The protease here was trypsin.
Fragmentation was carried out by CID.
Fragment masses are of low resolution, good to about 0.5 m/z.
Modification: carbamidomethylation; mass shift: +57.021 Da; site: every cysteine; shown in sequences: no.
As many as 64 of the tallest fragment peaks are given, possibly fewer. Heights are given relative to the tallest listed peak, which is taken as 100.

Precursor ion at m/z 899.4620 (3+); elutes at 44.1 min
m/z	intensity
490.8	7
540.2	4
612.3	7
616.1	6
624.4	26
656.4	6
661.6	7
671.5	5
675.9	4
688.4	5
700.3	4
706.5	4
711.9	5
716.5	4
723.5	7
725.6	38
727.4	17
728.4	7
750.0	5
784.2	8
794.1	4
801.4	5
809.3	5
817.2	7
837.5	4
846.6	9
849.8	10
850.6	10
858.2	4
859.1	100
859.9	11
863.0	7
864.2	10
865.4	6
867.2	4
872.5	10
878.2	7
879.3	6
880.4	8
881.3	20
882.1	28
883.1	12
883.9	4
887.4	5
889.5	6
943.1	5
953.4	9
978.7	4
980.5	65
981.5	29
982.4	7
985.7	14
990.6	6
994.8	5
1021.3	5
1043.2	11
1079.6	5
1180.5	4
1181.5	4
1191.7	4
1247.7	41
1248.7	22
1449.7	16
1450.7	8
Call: KVEVEAAPEPEAAQPAVPAAEPEAPAK 99%
PTMs: none
Theoretical neutral mass: 2695.3705 Da
Error: -2.3 ppm
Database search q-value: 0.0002
Observed mass: 2695.364 Da
Residues whose order the peaks leave open: K1-A6, P8-E9, P10-A13, P15-A16, P18-A19, A20-E21, P22-A24, P25-K27
Fragment annotation: 490.8 is y10^2; 612.3 is y6; 624.4 is y13^2; 656.4 is b6; 688.4 is y14^2; 725.6 is b14^2; 727.4 is b7; 728.4 is b7 iso1; 809.3 is b16^2; 859.1 is b17^2; 872.5 is y18^2; 943.1 is b19^2; 953.4 is b9; 980.5 is y10; 981.5 is y10 iso1; 985.7 is y20^2; 1043.2 is b21^2; 1079.6 is y11; 1191.7 is b24^2; 1247.7 is y13; 1248.7 is y13 iso1; 1449.7 is b14; 1450.7 is b14 iso1